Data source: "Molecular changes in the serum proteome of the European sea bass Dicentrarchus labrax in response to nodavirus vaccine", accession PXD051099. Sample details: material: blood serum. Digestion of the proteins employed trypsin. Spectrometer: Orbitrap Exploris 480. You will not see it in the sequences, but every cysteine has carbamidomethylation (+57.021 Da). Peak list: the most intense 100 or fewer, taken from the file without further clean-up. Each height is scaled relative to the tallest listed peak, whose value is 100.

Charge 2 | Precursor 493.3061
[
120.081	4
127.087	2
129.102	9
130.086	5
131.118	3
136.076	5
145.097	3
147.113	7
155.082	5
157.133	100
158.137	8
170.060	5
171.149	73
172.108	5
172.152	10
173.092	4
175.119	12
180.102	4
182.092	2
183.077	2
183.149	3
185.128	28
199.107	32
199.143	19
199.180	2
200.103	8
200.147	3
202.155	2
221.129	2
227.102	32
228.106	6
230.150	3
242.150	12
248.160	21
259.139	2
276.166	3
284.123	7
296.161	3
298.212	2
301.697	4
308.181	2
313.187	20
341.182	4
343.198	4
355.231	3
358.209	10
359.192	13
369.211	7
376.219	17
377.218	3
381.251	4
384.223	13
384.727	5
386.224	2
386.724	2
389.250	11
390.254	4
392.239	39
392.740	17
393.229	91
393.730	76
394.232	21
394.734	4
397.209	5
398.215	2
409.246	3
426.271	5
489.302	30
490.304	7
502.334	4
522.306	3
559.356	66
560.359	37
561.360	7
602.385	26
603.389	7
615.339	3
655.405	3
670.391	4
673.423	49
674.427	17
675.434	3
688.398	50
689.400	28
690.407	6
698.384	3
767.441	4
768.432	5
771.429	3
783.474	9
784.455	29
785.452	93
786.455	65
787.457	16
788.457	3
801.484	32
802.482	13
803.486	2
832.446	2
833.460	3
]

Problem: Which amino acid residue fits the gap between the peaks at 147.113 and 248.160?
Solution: A residue mass of 101.048, that of threonine (T), matches the observed gap of 101.047.

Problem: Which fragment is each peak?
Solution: y1 +K at 147.113; y2 +T at 248.160; y3 +Q at 376.219; y4 +L at 489.302; y5 +L at 602.385; y5++ at 301.697; y6 +A at 673.423; y7 +Q at 801.484; b2 +AL at 185.128; b3 +Q at 313.187; b4 +A at 384.223; y1-H2O at 129.102; y1-NH3 at 130.086; y2-H2O at 230.150; y3-H2O at 358.209; y3-NH3 at 359.192; y7-H2O at 783.474; y7-NH3 at 784.455; y7-H2O++ at 392.239; b3-NH3 at 296.161; a2 at 157.133; int(QA-CO) at 172.108; int(QA) at 200.103; int(LQ) at 242.150; int(ALL) at 298.212; int(LQT) at 343.198; int(LLQ) at 355.231; int(LQAL) at 426.271; a2 isotope at 158.137; y3 isotope at 377.218; y7-H2O++ isotope at 392.740; y4 isotope at 490.304; y5 isotope at 603.389; y6 isotope at 674.427; y6 2nd isotope at 675.434; y7 isotope at 802.482; y7 2nd isotope at 803.486

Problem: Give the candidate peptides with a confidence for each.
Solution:
* ALQALLQTK [secure, 99%]
Probable second peptide in the scan: VVPEGILTR, charge 2, m/z 492.30; its peaks: y1 at 175.119; b2 at 199.143; y2 at 276.166; y3 at 389.250; y4 at 502.334; y5 at 559.356; y6 at 688.398; y7 at 785.452